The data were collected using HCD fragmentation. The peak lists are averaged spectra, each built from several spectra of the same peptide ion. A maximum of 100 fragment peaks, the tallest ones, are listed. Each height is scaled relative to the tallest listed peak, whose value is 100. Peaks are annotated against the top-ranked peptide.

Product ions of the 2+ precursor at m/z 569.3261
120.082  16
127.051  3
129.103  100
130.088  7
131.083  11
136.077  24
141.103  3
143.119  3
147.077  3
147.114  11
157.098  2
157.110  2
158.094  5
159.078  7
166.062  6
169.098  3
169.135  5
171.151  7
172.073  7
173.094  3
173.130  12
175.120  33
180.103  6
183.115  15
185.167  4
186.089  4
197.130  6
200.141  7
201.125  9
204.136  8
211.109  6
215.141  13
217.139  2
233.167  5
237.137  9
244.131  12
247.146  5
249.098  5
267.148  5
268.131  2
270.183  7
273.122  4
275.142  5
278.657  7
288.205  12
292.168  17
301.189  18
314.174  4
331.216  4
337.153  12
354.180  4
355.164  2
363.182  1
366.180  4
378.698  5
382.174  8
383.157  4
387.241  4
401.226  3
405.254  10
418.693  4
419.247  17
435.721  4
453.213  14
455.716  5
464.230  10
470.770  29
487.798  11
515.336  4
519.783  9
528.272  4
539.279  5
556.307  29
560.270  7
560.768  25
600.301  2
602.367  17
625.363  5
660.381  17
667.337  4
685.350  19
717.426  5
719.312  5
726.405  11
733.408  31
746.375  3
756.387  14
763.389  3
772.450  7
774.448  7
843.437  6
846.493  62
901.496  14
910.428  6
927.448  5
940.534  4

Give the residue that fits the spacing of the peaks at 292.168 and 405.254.
Taking the difference yields 113.086, in agreement with leucine or isoleucine (L/I), residue mass 113.084.

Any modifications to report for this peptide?
The answer is no.

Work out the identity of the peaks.
175.120	y1
515.336	y5
602.367	y6
733.408	y7
846.493	y8
487.798	y9^2
292.168	b2
405.254	b3
157.110	y1-H2O
158.094	y1-NH3
275.142	b2-NH3
387.241	b3-H2O
270.183	LGV internal
136.077	Y immonium

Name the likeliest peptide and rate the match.
YKLMSALGVR (prob. 99%)

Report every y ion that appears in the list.
y1, y5, y6, y7, y8 and y9.